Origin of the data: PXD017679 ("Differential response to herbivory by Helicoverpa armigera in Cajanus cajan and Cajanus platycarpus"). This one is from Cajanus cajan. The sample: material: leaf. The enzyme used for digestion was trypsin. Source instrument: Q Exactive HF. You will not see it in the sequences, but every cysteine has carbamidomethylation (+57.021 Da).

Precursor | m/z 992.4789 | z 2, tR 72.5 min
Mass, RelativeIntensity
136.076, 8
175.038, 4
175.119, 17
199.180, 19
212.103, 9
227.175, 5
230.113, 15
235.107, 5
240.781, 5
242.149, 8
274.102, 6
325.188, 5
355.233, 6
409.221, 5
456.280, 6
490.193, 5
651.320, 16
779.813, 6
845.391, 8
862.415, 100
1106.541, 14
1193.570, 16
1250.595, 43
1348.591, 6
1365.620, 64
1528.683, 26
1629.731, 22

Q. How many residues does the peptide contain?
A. The peptide is 18 residues long.

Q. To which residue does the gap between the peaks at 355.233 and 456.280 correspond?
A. The distance between the peaks is 101.047, which fits the residue mass of threonine (T), 101.048.

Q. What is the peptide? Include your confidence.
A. ILQTYN(deam)GSIMPNGGQSFR - 99%

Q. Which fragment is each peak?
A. 175.119 y1, 409.221 y3, 651.320 y6, 862.415 y8, 1106.541 y10, 1193.570 y11, 1250.595 y12, 1365.620 y13, 1528.683 y14, 1629.731 y15, 227.175 b2, 355.233 b3, 456.280 b4, 845.391 y8-NH3, 1348.591 y13-NH3, 199.180 a2, 212.103 PN internal, 230.113 QT internal, 235.107 SF internal, 242.149 LQ internal, 136.076 imm Y

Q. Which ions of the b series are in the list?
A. b2, b3 and b4.

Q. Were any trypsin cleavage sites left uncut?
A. Count: 0.

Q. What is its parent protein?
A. RNA-binding post-transcriptional regulator csx1 (KK1_005468, A0A151U0U3), residues 119 to 136.

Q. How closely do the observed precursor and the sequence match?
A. A theoretical m/z of 992.4833 puts the error at -4.4 ppm.